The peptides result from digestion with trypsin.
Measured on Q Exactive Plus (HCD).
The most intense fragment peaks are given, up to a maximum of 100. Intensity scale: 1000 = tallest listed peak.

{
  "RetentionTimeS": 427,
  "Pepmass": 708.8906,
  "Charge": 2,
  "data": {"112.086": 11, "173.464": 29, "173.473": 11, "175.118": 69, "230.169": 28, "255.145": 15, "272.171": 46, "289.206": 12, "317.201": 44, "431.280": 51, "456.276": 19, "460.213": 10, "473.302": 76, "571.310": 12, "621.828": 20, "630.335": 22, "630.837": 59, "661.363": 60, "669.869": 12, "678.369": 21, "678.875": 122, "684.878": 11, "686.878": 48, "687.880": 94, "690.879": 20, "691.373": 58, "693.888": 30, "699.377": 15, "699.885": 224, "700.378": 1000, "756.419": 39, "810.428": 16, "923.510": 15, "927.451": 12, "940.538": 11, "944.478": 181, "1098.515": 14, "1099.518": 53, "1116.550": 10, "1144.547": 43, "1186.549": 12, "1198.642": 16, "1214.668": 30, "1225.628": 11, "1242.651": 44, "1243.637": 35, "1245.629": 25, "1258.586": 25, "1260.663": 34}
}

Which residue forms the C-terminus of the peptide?
That is arginine (R).

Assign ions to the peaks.
112.086 imm R-NH3, 175.118 y1, 230.169 cleaved tag, 289.206 a1, 317.201 b1, 456.276 b2-NH3, 460.213 y5-NH3, 473.302 b2, 571.310 b10(2+), 621.828 b11(2+), 661.363 y7, 699.885 precursor-H2O(2+), 700.378 precursor-NH3(2+), 756.419 b5, 810.428 b6-NH3, 923.510 b7-NH3, 927.451 y10-NH3, 940.538 b7, 944.478 y10, 1214.668 a11, 1225.628 b11-NH3, 1242.651 b11

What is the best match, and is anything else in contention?
1. (+229.16)-SRPGEAIGGSTR (confidence 99%)

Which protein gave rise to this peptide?
DUF8035 domain-containing protein (CTHT_0014550, G0S1R6, Chaetomium thermophilum), residues 296 to 307.

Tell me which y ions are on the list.
y1, y7 and y10.